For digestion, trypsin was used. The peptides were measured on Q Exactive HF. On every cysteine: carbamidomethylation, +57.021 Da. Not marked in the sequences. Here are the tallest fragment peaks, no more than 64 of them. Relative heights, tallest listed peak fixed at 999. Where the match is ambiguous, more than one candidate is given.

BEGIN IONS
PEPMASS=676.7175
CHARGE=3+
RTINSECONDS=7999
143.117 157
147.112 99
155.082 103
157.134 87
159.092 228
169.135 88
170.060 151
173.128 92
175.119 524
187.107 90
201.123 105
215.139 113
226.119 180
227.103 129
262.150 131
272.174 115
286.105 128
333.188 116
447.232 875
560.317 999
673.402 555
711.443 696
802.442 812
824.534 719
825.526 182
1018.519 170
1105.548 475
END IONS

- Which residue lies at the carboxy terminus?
  Arginine (R)

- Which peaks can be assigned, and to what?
  175.119 [y1 +R]; 262.150 [y2 +S]; 333.188 [y3 +A]; 447.232 [y4 +N]; 560.317 [y5 +L]; 673.402 [y6 +L]; 802.442 [y7 +E]; 1018.519 [y9 +SE]; 1105.548 [y10 +S]; 711.443 [b7]; 824.534 [b8 +I]; 187.107 [internal VS]

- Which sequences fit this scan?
  KLGLIDAIVSSEELLNASR (confidence 99%)

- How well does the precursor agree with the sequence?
  Calculated m/z: 676.7160; error: +2.2 ppm.

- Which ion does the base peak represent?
  Ion y5 is the peak at m/z 560.317: the last 5 residues (LNASR), charge 1+.